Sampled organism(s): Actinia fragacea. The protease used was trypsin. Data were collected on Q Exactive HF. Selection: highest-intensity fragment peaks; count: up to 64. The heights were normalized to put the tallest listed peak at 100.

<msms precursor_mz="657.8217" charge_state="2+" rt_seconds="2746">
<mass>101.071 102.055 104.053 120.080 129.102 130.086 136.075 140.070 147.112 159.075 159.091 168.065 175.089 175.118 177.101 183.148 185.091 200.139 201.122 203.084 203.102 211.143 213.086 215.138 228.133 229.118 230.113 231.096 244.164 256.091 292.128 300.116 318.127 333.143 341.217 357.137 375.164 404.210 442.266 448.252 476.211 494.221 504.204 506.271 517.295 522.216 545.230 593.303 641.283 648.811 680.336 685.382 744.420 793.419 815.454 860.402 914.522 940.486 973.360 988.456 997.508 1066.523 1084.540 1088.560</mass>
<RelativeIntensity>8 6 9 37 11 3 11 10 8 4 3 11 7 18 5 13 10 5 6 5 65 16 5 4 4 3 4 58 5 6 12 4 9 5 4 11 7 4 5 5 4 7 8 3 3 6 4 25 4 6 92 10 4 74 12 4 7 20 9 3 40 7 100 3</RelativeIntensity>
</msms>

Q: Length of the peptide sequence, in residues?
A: Length: 12 residues.

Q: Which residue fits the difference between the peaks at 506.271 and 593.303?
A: A difference of 87.032 is observed; it matches serine (S), residue mass 87.032.

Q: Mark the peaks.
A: 175.118 = y1, 506.271 = y4, 593.303 = y5, 680.336 = y6, 793.419 = y7, 940.486 = y8, 997.508 = y9, 1084.540 = y10, 231.096 = b2, 318.127 = b3, 522.216 = b5, 1066.523 = y10-H2O, 213.086 = b2-H2O, 300.116 = b3-H2O, 357.137 = b4-H2O, 504.204 = b5-H2O, 203.102 = a2, 494.221 = a5, 648.811 = p-H2O++, 201.122 = IS internal, 292.128 = SGF internal, 102.055 = imm. E, 104.053 = imm. M, 120.080 = imm. F

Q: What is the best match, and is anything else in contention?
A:
1) TESGFISSSMLR	99%